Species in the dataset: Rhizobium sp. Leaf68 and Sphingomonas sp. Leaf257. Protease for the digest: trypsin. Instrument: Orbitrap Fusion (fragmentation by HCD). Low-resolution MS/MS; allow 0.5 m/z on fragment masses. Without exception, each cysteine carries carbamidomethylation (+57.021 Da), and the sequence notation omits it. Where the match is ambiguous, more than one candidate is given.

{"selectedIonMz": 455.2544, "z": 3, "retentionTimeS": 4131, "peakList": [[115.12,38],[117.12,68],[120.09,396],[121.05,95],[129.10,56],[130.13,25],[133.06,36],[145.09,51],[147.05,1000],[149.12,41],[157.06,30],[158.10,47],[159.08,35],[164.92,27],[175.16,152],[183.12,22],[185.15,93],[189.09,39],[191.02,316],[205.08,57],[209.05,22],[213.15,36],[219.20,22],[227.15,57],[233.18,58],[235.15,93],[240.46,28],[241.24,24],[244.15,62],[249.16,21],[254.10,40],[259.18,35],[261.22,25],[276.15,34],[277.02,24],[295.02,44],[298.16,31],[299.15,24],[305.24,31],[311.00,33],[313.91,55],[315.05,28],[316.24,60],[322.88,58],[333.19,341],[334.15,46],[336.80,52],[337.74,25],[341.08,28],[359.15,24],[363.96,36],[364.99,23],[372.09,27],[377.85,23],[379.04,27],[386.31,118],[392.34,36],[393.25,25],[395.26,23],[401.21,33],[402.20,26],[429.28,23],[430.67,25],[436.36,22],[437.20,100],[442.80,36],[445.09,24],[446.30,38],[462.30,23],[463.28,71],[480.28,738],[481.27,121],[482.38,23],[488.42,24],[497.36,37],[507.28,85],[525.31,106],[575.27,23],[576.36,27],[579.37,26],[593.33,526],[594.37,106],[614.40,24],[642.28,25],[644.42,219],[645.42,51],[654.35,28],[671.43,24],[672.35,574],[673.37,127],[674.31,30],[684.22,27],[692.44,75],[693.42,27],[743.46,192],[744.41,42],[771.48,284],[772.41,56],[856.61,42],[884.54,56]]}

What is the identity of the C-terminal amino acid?
R (arginine).

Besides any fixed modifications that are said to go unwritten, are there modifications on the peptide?
Modifications to report: none.

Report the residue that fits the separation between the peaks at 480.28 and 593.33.
A residue mass of 113.08, that of leucine or isoleucine (L/I), matches the observed gap of 113.05.

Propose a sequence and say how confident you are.
SRPPSFVIFGTR (99%)

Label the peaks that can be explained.
175.16,y1
276.15,y2
333.19,y3
480.28,y4
593.33,y5
692.44,y6
244.15,b2
525.31,b5
672.35,b6
771.48,b7
386.31,b7(2+)
884.54,b8
462.30,y4-H2O
644.42,a6
743.46,a7
507.28,b5-H2O or b9-H2O(2+)
120.09,imm. F
481.27,y4 iso1
594.37,y5 iso1
673.37,b6 iso1
693.42,y6 iso1
772.41,b7 iso1